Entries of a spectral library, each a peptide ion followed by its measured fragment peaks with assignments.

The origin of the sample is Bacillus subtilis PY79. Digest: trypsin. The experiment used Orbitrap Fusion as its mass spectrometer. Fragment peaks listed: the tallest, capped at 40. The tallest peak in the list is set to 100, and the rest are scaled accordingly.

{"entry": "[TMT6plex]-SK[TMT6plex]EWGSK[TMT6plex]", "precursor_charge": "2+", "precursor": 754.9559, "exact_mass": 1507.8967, "msms": [[159.133, 2.5], [176.160, 3.6], [178.231, 2.4], [188.160, 3.5], [230.171, 21.5, "intact tag"], [248.181, 4.8], [259.267, 100.0], [315.265, 2.9], [376.277, 5.3, "y1"], [463.310, 1.9, "y2"], [520.331, 5.3, "y3"], [570.384, 2.2], [645.379, 2.7], [646.468, 2.3, "a2"], [674.463, 3.7, "b2"], [706.411, 7.4, "y4"], [775.509, 4.4, "a3"], [803.505, 8.7, "b3"], [835.455, 2.7, "y5"], [942.603, 2.5], [943.538, 4.2], [961.591, 3.9, "a4"], [989.583, 4.0, "b4"], [993.514, 1.7], [1034.582, 1.8], [1046.606, 3.4, "b5"], [1058.559, 1.8], [1105.639, 1.6, "a6"], [1121.613, 2.4], [1133.640, 2.2, "b6"], [1151.649, 5.5], [1176.634, 2.2], [1192.665, 3.2], [1194.650, 4.4], [1279.745, 7.5], [1321.756, 1.6], [1332.759, 4.4], [1333.762, 6.2], [1350.776, 67.8], [1490.897, 5.0]]}
Probability correct: 0.99

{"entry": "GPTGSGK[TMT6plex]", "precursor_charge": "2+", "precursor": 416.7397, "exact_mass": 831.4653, "msms": [[112.112, 4.7], [120.081, 9.2], [146.096, 3.8], [155.082, 34.7, "b2"], [169.134, 27.4], [171.113, 7.3, "internal PT-CO"], [176.160, 5.5], [194.093, 5.3], [197.129, 38.6], [199.108, 4.4, "internal PT"], [203.118, 41.3], [210.124, 11.1], [211.108, 7.0], [220.108, 5.9], [230.170, 49.0, "intact tag"], [231.113, 5.8], [238.119, 6.1, "b3-H2O"], [248.181, 3.8], [256.129, 5.5, "b3"], [257.268, 66.8], [259.263, 75.9], [259.273, 62.8], [259.286, 3.8], [376.276, 92.0, "y1"], [433.298, 59.8, "y2"], [489.361, 57.6], [502.320, 4.3, "y3-H2O"], [520.331, 50.8, "y3"], [559.342, 24.1, "y4-H2O"], [577.352, 100.0, "y4"], [599.336, 6.8], [617.348, 9.0], [634.374, 5.5], [636.430, 12.6], [644.359, 5.8], [660.390, 13.5, "y5-H2O"], [678.400, 74.2, "y5"], [688.385, 12.5], [693.452, 3.6], [719.467, 4.9]]}
Probability correct: 0.99